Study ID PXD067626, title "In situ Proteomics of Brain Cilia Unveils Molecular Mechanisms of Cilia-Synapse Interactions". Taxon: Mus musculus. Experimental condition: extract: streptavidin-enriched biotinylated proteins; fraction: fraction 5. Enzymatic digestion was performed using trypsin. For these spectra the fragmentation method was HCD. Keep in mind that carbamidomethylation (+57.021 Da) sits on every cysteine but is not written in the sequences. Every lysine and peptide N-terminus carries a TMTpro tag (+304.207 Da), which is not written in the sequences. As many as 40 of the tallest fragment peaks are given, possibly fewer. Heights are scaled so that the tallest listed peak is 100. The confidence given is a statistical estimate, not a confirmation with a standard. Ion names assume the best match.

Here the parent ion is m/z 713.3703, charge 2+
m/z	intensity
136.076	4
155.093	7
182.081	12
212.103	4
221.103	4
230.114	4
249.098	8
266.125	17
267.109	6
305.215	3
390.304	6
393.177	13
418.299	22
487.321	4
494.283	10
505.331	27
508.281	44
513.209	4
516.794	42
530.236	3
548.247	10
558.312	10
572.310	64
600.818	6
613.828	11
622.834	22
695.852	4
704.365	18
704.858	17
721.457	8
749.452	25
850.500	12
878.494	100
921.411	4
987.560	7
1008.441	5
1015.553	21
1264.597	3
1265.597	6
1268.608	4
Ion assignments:
182.081  y1
548.247  y4
921.411  y7
1008.441  y8
418.299  b1
505.331  b2
749.452  b4
878.494  b5
1015.553  b6
508.281  b6(2+)
572.310  b7(2+)
622.834  b8(2+)
393.177  y3-18
530.236  y4-18
487.321  b2-18
613.828  b8-18(2+)
390.304  a1
721.457  a4
850.500  a5
987.560  a6
704.365  precursor-18(2+)
704.858  precursor-17(2+)
212.103  internal QT-18
230.114  internal QT
249.098  internal EH-18
266.125  internal HQ
267.109  internal EH
136.076  Imm-Y
305.215  tag ion
Rank 1: ISPFEHQTY, probability 99%
Modifications: only the fixed ones | Chemical formula: C60[13C]7H97N13[15N]2O19 | Precursor error: -0.0 ppm | Intensity explained: 83% | Bond coverage: 7 of 8 | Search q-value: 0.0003 | Neutral mass: 1424.726 Da | Stretches of unproven order: P3-F4